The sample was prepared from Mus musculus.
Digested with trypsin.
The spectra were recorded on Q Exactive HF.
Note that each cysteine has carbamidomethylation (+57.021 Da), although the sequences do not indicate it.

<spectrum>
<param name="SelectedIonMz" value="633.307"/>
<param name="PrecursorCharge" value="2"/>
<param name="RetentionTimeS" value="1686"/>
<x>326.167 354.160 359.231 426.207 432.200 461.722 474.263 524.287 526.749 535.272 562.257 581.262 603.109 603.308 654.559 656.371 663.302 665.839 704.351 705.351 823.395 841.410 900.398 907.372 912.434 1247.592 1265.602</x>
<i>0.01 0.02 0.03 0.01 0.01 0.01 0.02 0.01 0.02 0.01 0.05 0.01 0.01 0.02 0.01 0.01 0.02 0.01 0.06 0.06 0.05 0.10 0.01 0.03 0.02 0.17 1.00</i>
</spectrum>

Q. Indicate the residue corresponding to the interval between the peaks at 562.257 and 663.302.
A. Delta = 101.045; match: threonine (T) (residue mass 101.048).

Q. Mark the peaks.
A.
y4 474.263
y5 603.308
y6 704.351
y7 841.410
b3 354.160
b5 562.257
b6 663.302
b8 907.372
y7-H2O 823.395
a3 326.167
prec 1265.602

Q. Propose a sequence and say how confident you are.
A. [-17.0265]-QELAHTEDLAR
Estimated probability: 99%

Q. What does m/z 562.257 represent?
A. The peak at m/z 562.257 belongs to b5, i.e. the first 5 residues (QELAH), charge 1+.